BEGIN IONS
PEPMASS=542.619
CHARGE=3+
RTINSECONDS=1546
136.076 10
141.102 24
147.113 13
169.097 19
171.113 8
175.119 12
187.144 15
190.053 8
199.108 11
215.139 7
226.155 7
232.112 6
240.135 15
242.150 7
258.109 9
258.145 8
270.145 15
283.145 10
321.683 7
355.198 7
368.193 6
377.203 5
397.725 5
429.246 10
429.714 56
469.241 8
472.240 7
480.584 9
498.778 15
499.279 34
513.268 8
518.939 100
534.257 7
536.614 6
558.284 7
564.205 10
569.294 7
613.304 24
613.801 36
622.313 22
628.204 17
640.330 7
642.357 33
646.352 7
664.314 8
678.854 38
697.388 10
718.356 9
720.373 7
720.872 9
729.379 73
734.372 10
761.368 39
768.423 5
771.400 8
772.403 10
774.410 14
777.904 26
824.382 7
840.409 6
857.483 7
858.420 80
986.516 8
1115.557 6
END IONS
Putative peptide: APTLQEKPPGTETEK
P(correct): 0.99
Runners-up: nothing close
Calculated monoisotopic mass: 1624.8308 Da
Intensity explained: 71%
Protein: Transmembrane protein 186 (Tmem186, G3GVN1)
Precursor neutral mass: 1624.835 Da
Stretches of unproven order: G10-E12, T13-E14
Marked peaks: 147.113 = y1, 377.203 = y3, 664.314 = y6, 761.368 = y7, 858.420 = y8, 429.714 = y8++, 986.516 = y9, 1115.557 = y10, 558.284 = y10++, 622.313 = y11++, 678.854 = y12++, 729.379 = y13++, 777.904 = y14++, 518.939 = y14+++, 169.097 = b2, 270.145 = b3, 640.330 = b6, 768.423 = b7, 258.145 = y2-H2O, 840.409 = y8-H2O, 613.304 = y11-H2O++, 613.801 = y11-NH3++, 720.373 = y13-H2O++, 720.872 = y13-NH3++, 141.102 = a2, 242.150 = a3, 536.614 = p-H2O+++, 171.113 = internal PT-CO, 187.144 = internal TL-CO, 199.108 = internal PT, 215.139 = internal TL, 226.155 = internal KP, 258.109 = internal QE, 355.198 = internal EKP, 472.240 = internal TLQE, 569.294 = internal PTLQE, 697.388 = internal PTLQEK

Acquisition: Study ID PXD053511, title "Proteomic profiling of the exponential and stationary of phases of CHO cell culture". The biological material was derived from Cricetulus griseus. Experimental condition: strain: CHO-K1GS (non-antibody producing); material: cell pellet; medium: CD FortiCHO with 4 mM L-glutamine; treatment: cycloheximide before harvest; dose: 100 µg/ml for 5 min; time: 96 h (exponential phase). Digestion enzyme: trypsin. Measured on Orbitrap Eclipse (HCD).